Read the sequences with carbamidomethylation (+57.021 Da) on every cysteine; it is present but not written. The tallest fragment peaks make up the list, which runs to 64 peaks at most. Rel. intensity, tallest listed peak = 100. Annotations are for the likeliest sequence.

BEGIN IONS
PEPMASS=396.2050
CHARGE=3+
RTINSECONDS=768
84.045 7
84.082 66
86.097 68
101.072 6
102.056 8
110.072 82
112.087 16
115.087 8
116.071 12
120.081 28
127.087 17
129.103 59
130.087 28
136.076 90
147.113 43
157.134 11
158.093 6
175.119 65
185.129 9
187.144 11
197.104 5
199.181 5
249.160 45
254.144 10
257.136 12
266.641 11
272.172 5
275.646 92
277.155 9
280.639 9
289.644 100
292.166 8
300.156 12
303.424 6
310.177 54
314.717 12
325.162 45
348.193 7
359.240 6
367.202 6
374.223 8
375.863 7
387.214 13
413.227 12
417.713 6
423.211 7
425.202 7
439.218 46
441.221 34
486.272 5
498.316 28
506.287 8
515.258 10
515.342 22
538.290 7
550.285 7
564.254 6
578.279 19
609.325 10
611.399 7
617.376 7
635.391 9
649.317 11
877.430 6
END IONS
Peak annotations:
imm(K-NH3): 84.082
imm(L/I): 86.097
imm(H): 110.072
imm(R-NH3): 112.087
y1-H2O: 129.103
y1-NH3: 130.087
imm(Y): 136.076
y1: 147.113
AL-CO internal: 157.134
AL internal: 185.129
b2: 257.136
b5-H2O++: 280.639
b5++: 289.644
y2-H2O: 292.166
ALD internal: 300.156
y2: 310.177
b6++: 325.162
a4: 413.227
b4-H2O: 423.211
y3: 425.202
b8++: 439.218
b4: 441.221
y4: 538.290
a5: 550.285
b5: 578.279
y5: 609.325
b6: 649.317
b8: 877.430
First choice: [Carbamyl]-GRPSHALDYK, favoured

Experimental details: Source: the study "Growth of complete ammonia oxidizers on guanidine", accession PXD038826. Derived from Candidatus Nitrospira inopinata. enzyme=trypsin. Instrument: Q Exactive HF, HCD.